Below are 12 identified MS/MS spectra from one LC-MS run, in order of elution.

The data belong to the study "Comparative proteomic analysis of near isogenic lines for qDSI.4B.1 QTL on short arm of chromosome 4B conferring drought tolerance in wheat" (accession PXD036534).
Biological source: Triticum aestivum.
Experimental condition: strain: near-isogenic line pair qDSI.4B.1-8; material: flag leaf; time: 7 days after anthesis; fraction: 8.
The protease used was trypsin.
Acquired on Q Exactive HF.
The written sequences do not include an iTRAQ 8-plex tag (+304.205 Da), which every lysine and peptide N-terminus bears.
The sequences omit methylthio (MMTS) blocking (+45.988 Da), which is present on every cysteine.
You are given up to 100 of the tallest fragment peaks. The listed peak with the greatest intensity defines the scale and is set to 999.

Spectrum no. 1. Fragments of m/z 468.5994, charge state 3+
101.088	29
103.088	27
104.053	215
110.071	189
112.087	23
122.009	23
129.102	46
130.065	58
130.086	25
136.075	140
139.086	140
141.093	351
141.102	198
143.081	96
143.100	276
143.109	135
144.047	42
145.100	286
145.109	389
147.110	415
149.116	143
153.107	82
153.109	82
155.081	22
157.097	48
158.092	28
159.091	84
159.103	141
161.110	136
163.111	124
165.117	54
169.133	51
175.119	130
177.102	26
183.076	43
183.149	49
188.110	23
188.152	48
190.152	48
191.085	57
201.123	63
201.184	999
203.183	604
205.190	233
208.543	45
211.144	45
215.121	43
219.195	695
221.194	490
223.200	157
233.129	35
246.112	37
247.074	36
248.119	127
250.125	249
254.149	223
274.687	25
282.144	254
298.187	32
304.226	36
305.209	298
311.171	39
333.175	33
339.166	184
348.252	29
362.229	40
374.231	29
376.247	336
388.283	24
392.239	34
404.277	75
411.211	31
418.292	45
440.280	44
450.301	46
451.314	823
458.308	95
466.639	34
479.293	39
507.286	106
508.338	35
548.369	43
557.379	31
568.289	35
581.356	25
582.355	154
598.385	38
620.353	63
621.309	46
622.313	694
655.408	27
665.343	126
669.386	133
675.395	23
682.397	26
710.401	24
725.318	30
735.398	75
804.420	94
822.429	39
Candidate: AMDLSMK
ID confidence: 99%
Chemical formula: C46[13C]14H106N14[15N]2O17S2; Monoisotopic mass: 1402.7774 Da; Error: -0.7 ppm; Backbone bonds with an ion: 6 of 6; Taxon: Triticum aestivum; Measured neutral mass: 1402.776 Da
Ions assigned: 451.314 = y1, 622.313 = b3, 376.247 = b1, 305.209 = whole tag, 104.053 = immonium M, 582.355 = y2, 669.386 = y3, 507.286 = b2, 804.420 = b5-H2O, 735.398 = b4, 479.293 = a2, 822.429 = b5, 348.252 = a1

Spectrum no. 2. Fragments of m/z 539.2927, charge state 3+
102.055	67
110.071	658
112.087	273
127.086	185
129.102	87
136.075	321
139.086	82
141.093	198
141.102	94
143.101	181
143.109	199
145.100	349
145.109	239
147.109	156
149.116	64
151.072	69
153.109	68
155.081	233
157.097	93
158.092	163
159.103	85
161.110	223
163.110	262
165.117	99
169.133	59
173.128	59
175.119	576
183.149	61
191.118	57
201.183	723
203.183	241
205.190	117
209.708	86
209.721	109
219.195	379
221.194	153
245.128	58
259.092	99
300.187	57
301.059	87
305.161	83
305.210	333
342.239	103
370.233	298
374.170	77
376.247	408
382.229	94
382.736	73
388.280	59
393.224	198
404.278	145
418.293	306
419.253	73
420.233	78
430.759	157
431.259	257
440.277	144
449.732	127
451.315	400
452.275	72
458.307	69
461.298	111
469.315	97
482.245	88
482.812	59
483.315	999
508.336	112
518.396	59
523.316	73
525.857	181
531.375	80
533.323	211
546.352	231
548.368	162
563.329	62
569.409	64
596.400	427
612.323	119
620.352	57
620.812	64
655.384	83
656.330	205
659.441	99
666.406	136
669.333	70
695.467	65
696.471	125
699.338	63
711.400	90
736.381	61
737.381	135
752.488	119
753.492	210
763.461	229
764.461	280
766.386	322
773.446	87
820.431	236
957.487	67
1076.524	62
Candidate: AFGNRPFEAFR
ID confidence: 90%
Chemical formula: C68[13C]7H110N21[15N]O18; Monoisotopic mass: 1614.8574 Da; Error: -0.7 ppm; Backbone bonds with an ion: 6 of 10; Measured neutral mass: 1614.856 Da
Ions assigned: 175.119 = y1, 376.247 = b1, 305.210 = whole tag, 766.386 = y6, 112.087 = immonium R-NH3, 393.224 = y3, 158.092 = y1-NH3, 612.323 = b8++, 305.161 = y2-NH3, 523.316 = b2, 669.333 = y5, 102.055 = immonium E, 620.812 = y10++, 1076.524 = y9-NH3

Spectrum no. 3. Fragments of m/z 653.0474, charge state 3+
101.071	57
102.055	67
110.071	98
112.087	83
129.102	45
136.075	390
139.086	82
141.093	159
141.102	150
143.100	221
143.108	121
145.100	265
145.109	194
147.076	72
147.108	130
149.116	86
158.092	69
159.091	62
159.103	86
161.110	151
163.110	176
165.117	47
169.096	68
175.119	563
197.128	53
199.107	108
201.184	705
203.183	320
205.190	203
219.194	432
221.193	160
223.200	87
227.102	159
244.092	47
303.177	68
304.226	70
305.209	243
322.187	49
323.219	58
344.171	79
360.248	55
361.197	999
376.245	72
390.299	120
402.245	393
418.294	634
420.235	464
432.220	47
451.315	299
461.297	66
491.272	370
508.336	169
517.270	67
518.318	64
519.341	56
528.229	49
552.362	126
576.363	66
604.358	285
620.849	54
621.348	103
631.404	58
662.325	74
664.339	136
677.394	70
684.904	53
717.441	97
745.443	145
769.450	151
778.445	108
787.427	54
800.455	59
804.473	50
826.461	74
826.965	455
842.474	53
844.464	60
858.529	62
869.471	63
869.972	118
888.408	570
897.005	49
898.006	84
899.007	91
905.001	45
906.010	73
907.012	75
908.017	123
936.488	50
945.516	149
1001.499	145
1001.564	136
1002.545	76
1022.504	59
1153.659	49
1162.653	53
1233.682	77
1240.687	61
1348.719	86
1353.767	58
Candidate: DAILSGKFDQVR
ID confidence: 99%
Chemical formula: C73[13C]14H145N23[15N]2O25; Monoisotopic mass: 1956.1254 Da; Error: -2.6 ppm; Backbone bonds with an ion: 10 of 11; Measured neutral mass: 1956.120 Da
Ions assigned: 175.119 = y1, 420.235 = b1, 402.245 = y3, 491.272 = b2, 604.358 = b3, 305.209 = whole tag, 769.450 = y11++, 664.339 = y5, 778.445 = b9++, 717.441 = b4, 112.087 = immonium R-NH3, 677.394 = y9++, 158.092 = y1-NH3, 517.270 = y4, 576.363 = a3, 1240.687 = y8, 1353.767 = y9, 101.071 = immonium Q, 620.849 = y8++, 842.474 = b10++, 804.473 = b5, 1153.659 = y7

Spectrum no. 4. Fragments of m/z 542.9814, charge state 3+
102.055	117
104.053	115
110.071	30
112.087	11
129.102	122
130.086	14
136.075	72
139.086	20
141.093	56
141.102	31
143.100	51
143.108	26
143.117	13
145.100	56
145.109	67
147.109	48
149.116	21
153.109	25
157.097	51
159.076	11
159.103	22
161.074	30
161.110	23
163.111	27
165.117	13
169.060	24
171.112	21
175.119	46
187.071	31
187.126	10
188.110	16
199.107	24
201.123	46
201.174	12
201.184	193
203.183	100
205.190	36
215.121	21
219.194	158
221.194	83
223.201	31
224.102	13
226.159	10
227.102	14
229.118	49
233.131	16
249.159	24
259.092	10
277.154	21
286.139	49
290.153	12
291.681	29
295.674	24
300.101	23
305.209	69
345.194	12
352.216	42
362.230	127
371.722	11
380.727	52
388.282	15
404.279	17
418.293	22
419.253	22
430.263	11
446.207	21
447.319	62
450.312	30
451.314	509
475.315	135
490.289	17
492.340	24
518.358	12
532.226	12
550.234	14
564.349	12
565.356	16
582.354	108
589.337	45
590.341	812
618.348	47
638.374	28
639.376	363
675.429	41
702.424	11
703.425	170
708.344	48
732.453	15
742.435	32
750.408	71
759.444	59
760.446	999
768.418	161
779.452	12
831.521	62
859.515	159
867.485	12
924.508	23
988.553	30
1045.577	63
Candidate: GLDLGVEGMK
ID confidence: 99%
Chemical formula: C57[13C]14H123N17[15N]2O21S; Monoisotopic mass: 1625.9272 Da; Error: -3.0 ppm; Backbone bonds with an ion: 9 of 9; Measured neutral mass: 1625.922 Da
Ions assigned: 760.446 = b5, 590.341 = b3, 451.314 = y1, 639.376 = y3, 703.425 = b4, 768.418 = y4, 859.515 = b6, 475.315 = b2, 362.230 = b1, 129.102 = internal GV-CO, 102.055 = immonium E, 104.053 = immonium M, 582.354 = y2, 750.408 = y4-H2O, 305.209 = whole tag, 1045.577 = b8, 447.319 = a2, 831.521 = a6, 157.097 = internal GV, 229.118 = internal LD, 286.139 = internal DLG, 201.123 = internal LD-CO, 675.429 = a4, 742.435 = b5-H2O, 187.071 = internal EG, 988.553 = b7, 291.681 = y2++, 169.060 = internal EG-H2O, 924.508 = y6, 171.112 = internal LG, 732.453 = a5, 143.117 = internal LG-CO, 867.485 = y5, 159.076 = internal EG-CO, 226.159 = y1++

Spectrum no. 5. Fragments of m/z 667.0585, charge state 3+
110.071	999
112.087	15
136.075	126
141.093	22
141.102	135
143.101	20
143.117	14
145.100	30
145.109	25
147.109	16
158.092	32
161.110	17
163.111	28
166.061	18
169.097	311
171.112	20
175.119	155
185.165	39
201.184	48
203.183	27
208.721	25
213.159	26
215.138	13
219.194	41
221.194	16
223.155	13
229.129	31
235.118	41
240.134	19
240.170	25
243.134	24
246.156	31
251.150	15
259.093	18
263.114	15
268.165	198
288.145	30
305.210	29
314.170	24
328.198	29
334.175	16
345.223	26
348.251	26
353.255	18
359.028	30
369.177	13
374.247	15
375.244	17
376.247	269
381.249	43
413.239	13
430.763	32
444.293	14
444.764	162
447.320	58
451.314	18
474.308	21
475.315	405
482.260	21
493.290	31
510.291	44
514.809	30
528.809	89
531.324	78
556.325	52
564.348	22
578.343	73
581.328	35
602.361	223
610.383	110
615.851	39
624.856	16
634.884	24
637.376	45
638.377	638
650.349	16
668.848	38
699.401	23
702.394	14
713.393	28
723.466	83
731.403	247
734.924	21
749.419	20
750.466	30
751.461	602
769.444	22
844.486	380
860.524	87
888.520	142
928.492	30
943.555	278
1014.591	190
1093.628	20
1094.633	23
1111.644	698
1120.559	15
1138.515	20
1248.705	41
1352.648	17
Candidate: AVYLHPAVLEASVVAR
ID confidence: 99%
Chemical formula: C85[13C]7H151N24[15N]O24; Monoisotopic mass: 1998.1569 Da; Error: -1.6 ppm; Backbone bonds with an ion: 15 of 15; Measured neutral mass: 1998.154 Da
Ions assigned: 110.071 = immonium H, 1111.644 = y11, 638.377 = b3, 751.461 = b4, 475.315 = b2, 844.486 = y8, 169.097 = internal PA, 943.555 = y9, 376.247 = b1, 731.403 = y7, 602.361 = y6, 268.165 = internal PAV, 1014.591 = y10, 444.764 = b5++, 175.119 = y1, 888.520 = b5, 141.102 = internal PA-CO, 136.075 = immonium Y, 610.383 = a3, 528.809 = b7++, 860.524 = a5, 723.466 = a4, 531.324 = y5, 578.343 = b8++, 447.320 = a2, 556.325 = y11++, 510.291 = internal PAVLE, 381.249 = internal PAVL, 235.118 = internal HP, 1248.705 = y12, 615.851 = y12-H2O++, 185.165 = internal VL-CO, 581.328 = internal PAVLEA, 158.092 = y1-NH3, 246.156 = y2, 229.129 = y2-NH3, 493.290 = b6++, 328.198 = y3-NH3, 305.210 = whole tag, 713.393 = y7-H2O, 348.251 = a1, 213.159 = internal VL, 345.223 = y3, 243.134 = internal LE, 314.170 = internal LEA, 634.884 = b9++, 699.401 = b10++, 1094.633 = y11-H2O isotope, 734.924 = b11++, 171.112 = internal AV, 1093.628 = y11-H2O, 624.856 = y12++, 112.087 = immonium R-NH3, 251.150 = internal LH, 143.117 = internal AV-CO, 444.293 = y4, 215.138 = internal LE-CO, 223.155 = internal LH-CO, 413.239 = internal AVLE

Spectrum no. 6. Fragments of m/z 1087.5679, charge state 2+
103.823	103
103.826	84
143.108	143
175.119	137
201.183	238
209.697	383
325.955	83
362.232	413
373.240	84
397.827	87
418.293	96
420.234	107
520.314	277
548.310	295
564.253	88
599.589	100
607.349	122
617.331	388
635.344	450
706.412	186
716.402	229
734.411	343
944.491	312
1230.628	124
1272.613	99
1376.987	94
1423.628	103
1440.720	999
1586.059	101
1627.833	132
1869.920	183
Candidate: GWSVPAAGAEPLNTWSAR
ID confidence: 90%
Chemical formula: C91[13C]7H148N27[15N]O28; Monoisotopic mass: 2173.1223 Da; Error: -0.5 ppm; Backbone bonds with an ion: 7 of 17; Measured neutral mass: 2173.121 Da
Ions assigned: 1440.720 = y14, 635.344 = b3, 362.232 = b1, 617.331 = b3-H2O, 734.411 = b4, 944.491 = y8, 548.310 = b2, 520.314 = a2, 716.402 = b4-H2O, 706.412 = a4, 175.119 = y1, 1230.628 = b10, 607.349 = a3, 1272.613 = y12

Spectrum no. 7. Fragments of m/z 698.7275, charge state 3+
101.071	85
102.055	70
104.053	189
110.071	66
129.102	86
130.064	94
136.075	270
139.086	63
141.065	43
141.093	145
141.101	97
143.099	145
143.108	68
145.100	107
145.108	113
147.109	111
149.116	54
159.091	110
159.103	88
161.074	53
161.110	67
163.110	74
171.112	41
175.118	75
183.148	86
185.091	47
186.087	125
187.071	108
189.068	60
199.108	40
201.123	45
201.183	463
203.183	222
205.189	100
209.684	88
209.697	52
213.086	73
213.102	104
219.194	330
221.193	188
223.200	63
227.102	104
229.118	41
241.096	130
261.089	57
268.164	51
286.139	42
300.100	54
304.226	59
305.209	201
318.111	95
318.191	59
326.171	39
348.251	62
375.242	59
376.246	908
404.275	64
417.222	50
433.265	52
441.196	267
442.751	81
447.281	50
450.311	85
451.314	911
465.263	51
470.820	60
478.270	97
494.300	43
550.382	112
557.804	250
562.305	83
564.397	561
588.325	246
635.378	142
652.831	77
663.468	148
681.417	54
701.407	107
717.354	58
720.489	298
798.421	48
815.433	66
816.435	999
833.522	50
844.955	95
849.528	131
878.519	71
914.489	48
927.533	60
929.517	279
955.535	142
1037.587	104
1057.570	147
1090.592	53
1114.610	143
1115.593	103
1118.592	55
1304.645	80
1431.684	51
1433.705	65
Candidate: APDLDIQGMEGVIK
ID confidence: 99%
Chemical formula: C78[13C]14H156N22[15N]2O28S; Monoisotopic mass: 2093.1652 Da; Error: -2.2 ppm; Backbone bonds with an ion: 11 of 13; Measured neutral mass: 2093.161 Da
Ions assigned: 816.435 = b5, 451.314 = y1, 376.246 = b1, 564.397 = y2, 720.489 = y4, 929.517 = b6, 441.196 = internal PDLD, 588.325 = b3, 305.209 = whole tag, 104.053 = immonium M, 663.468 = y3, 1057.570 = b7, 849.528 = y5, 186.087 = internal QG, 187.071 = internal EG, 701.407 = b4, 1037.587 = y7, 318.111 = internal GME, 101.071 = immonium Q, 213.086 = internal PD, 102.055 = immonium E, 348.251 = a1, 189.068 = internal GM, 261.089 = internal ME, 300.100 = internal GME-H2O, 161.074 = internal GM-CO, 798.421 = b5-H2O, 185.091 = internal PD-CO, 201.123 = internal DL-CO, 286.139 = internal EGV, 229.118 = internal DL, 326.171 = internal PDL

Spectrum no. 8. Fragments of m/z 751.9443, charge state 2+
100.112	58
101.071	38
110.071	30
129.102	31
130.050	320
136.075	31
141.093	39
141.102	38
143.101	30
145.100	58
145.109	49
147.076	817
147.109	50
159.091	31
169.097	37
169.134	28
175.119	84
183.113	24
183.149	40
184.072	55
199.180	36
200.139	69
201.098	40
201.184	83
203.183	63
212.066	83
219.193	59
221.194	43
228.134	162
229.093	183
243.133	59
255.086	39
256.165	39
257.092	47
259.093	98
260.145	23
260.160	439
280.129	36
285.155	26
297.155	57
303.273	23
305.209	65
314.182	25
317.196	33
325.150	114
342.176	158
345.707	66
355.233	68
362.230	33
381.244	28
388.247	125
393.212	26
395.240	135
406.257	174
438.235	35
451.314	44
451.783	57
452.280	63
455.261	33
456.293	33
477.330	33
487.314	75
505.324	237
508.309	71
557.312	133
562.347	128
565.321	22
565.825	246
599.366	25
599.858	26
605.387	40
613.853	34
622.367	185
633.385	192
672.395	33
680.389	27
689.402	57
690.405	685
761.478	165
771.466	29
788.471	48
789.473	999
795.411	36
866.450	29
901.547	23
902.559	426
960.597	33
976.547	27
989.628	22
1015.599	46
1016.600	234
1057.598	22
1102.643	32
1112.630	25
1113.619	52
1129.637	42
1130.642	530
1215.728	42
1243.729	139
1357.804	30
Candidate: TVGAGVINNIIQ
ID confidence: 99%
Chemical formula: C59[13C]7H115N18[15N]O20; Monoisotopic mass: 1501.8771 Da; Error: -2.0 ppm; Backbone bonds with an ion: 11 of 11; Measured neutral mass: 1501.874 Da
Ions assigned: 789.473 = b6, 147.076 = y1, 690.405 = b5, 1130.642 = b9, 260.160 = y2, 902.559 = b7, 130.050 = y1-NH3, 505.324 = b2, 1016.600 = b8, 633.385 = b4, 229.093 = internal NN, 406.257 = b1, 761.478 = a6, 228.134 = internal IN, 342.176 = internal INN, 1243.729 = b10, 562.347 = b3, 487.314 = b2-H2O, 200.139 = internal IN-CO, 355.233 = y3-H2O, 305.209 = whole tag, 243.133 = y2-NH3, 1113.619 = b9-NH3, 1215.728 = a10, 605.387 = a4, 201.098 = internal NN-CO, 101.071 = immonium Q, 455.261 = internal INNI, 477.330 = a2, 672.395 = b5-H2O, 1102.643 = a9, 771.466 = b6-H2O, 285.155 = internal VGAG, 1112.630 = b9-H2O

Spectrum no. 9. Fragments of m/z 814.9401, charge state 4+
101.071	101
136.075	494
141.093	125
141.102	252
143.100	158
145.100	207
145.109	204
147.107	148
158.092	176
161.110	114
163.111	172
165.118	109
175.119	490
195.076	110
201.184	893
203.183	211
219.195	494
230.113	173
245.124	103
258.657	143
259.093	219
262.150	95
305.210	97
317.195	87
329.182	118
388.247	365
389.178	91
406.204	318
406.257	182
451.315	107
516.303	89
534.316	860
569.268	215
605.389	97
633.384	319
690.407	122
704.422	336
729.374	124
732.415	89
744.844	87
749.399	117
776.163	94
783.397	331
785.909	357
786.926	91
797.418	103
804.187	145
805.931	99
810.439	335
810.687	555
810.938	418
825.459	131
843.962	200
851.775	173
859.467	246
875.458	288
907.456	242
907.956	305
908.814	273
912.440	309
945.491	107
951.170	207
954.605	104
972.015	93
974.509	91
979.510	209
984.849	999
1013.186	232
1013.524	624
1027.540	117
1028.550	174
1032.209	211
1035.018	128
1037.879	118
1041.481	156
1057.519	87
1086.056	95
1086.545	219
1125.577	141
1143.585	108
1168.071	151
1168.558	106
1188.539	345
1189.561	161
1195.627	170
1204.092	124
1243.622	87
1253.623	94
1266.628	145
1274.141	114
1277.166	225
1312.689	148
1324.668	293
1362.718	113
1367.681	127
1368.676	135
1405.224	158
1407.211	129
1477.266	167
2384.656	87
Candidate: TQVAYGSKNEIIRFEETLYGSSR
ID confidence: 99%
Chemical formula: C130[13C]14H230N38[15N]2O45; Monoisotopic mass: 3255.7349 Da; Error: -1.1 ppm; Backbone bonds with an ion: 17 of 22; Measured neutral mass: 3255.731 Da
Ions assigned: 534.316 = b2, 810.687 = p-NH3++++, 136.075 = immonium Y, 175.119 = y1, 810.938 = p-NH3++++ isotope, 785.909 = y13++, 1188.539 = y10, 704.422 = b4, 810.439 = p-H2O++++, 783.397 = y7, 633.384 = b3, 406.204 = y4, 912.440 = y8, 907.956 = y15++ isotope, 875.458 = y20+++, 907.456 = y15++, 1277.166 = y19++, 259.093 = internal EE, 569.268 = y5, 951.170 = b19+++, 843.962 = b10++, 406.257 = b1, 158.092 = y1-NH3, 851.775 = y19+++, 1195.627 = y18++, 1041.481 = y9, 1312.689 = y20++, 825.459 = b16+++, 729.374 = y12++, 690.407 = b13+++, 749.399 = y16+++, 797.418 = y18+++, 245.124 = y2-NH3, 101.071 = immonium Q, 305.210 = whole tag, 605.389 = a3, 262.150 = y2, 389.178 = y4-NH3, 516.303 = b2-H2O

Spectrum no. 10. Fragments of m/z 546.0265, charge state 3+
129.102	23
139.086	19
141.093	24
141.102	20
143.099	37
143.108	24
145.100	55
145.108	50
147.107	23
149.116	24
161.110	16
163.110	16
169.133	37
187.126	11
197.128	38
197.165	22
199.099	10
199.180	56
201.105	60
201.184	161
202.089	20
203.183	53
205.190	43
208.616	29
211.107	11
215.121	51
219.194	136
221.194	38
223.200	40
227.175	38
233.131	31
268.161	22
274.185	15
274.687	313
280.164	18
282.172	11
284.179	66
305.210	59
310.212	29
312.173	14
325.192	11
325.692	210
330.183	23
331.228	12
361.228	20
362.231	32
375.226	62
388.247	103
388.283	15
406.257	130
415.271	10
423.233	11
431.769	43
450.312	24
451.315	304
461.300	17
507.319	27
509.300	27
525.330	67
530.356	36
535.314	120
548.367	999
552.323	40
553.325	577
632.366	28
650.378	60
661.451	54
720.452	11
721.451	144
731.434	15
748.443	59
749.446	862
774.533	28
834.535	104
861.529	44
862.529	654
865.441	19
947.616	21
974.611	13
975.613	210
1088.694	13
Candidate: TFPVILLPK
ID confidence: 99%
Chemical formula: C66[13C]14H134N16[15N]2O17; Monoisotopic mass: 1635.0585 Da; Error: -0.5 ppm; Backbone bonds with an ion: 8 of 8; Measured neutral mass: 1635.058 Da
Ions assigned: 548.367 = y2, 749.446 = b4, 862.529 = b5, 553.325 = b2, 274.687 = y2++, 451.315 = y1, 975.613 = b6, 721.451 = a4, 406.257 = b1, 535.314 = b2-H2O, 834.535 = a5, 525.330 = a2, 650.378 = b3, 305.210 = whole tag, 199.180 = internal IL-CO, 661.451 = y3, 227.175 = internal IL, 197.128 = internal PV, 169.133 = internal PV-CO, 530.356 = y2-H2O, 310.212 = internal PVI, 774.533 = y4, 632.366 = b3-H2O, 947.616 = a6, 731.434 = b4-H2O, 1088.694 = b7, 331.228 = y3++

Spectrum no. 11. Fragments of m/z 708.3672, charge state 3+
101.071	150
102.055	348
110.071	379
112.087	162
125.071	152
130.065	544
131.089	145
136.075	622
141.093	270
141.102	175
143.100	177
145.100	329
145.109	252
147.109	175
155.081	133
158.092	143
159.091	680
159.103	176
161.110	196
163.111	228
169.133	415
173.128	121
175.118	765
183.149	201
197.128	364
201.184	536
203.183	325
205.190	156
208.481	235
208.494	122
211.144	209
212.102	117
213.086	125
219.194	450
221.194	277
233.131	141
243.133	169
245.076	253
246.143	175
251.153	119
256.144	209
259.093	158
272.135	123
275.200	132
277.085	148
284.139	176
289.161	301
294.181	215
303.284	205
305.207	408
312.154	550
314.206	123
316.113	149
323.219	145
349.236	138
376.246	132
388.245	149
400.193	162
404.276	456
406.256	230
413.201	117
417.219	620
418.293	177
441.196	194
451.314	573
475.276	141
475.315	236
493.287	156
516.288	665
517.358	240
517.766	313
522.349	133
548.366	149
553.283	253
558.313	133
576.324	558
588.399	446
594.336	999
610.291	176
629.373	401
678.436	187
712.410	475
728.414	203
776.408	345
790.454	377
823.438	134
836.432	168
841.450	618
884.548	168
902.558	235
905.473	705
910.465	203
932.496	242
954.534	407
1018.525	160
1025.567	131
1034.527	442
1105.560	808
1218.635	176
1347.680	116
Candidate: TSTPVDEALEM(ox)LVQNR
ID confidence: 99%
Chemical formula: C82[13C]7H151N24[15N]O32S; Monoisotopic mass: 2122.0883 Da; Error: -4.0 ppm; Backbone bonds with an ion: 14 of 15; Taxon: Triticum aestivum; Measured neutral mass: 2122.080 Da
Ions assigned: 594.336 = b3, 1105.560 = b8, 175.118 = y1, 905.473 = b6, 516.288 = y4, 417.219 = y3, 841.450 = y7-CH4SO, 576.324 = b3-H2O, 312.154 = internal PVD, 712.410 = y6-CH4SO, 1034.527 = b7, 954.534 = y8-CH4SO, 629.373 = y5, 790.454 = b5, 102.055 = immonium E, 776.408 = y6, 289.161 = y2, 406.256 = b1, 441.196 = internal PVDE, 1218.635 = b9, 400.193 = y3-NH3, 112.087 = immonium R-NH3, 1018.525 = y8, 493.287 = b2, 101.071 = immonium Q, 316.113 = internal DEA, 158.092 = y1-NH3, 475.276 = b2-H2O, 1025.567 = y9-CH4SO, 272.135 = y2-NH3, 413.201 = internal TPVD, 1347.680 = b10

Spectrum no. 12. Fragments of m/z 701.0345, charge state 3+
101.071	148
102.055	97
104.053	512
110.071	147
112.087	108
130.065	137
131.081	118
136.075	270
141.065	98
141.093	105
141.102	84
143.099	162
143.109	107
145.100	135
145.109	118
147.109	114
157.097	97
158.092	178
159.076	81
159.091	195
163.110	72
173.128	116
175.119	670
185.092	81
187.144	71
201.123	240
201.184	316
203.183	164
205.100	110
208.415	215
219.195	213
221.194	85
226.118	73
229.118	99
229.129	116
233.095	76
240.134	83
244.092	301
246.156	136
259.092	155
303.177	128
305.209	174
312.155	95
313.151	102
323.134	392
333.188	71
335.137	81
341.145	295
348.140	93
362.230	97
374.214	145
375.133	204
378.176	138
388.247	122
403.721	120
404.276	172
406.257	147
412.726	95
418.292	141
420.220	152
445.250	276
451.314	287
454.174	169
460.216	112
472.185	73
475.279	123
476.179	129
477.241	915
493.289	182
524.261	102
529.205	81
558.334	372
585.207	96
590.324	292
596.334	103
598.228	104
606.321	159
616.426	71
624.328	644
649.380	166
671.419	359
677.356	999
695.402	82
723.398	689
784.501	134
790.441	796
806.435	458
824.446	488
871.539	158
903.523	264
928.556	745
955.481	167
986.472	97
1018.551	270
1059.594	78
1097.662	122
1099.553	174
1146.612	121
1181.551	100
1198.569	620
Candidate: TSMVTMQDILSLGSSAR
ID confidence: 99%
Chemical formula: C80[13C]7H153N24[15N]O30S2; Monoisotopic mass: 2100.0862 Da; Error: -2.1 ppm; Backbone bonds with an ion: 16 of 16; Measured neutral mass: 2100.082 Da
Ions assigned: 677.356 = y7, 477.241 = y5, 790.441 = y8, 723.398 = b4, 175.119 = y1, 624.328 = b3, 1198.569 = b8, 104.053 = immonium M, 824.446 = b5, 806.435 = b5-H2O, 244.092 = internal QD, 590.324 = y6, 1018.551 = y10, 903.523 = y9, 201.123 = internal VT, 375.133 = internal MQD, 493.289 = b2, 158.092 = y1-NH3, 305.209 = whole tag, 955.481 = b6, 606.321 = b3-H2O, 420.220 = y4, 101.071 = immonium Q, 406.257 = b1, 246.156 = y2, 476.179 = internal TMQD, 475.279 = b2-H2O, 1146.612 = y11, 131.081 = internal SA-CO, 173.128 = internal VT-CO, 229.129 = y2-NH3, 460.216 = y5-NH3, 205.100 = internal TM-CO, 112.087 = immonium R-NH3, 596.334 = a3, 1181.551 = b8-NH3, 229.118 = internal DI, 141.065 = internal SA-H2O, 695.402 = a4, 159.076 = internal SA, 233.095 = internal TM, 333.188 = y3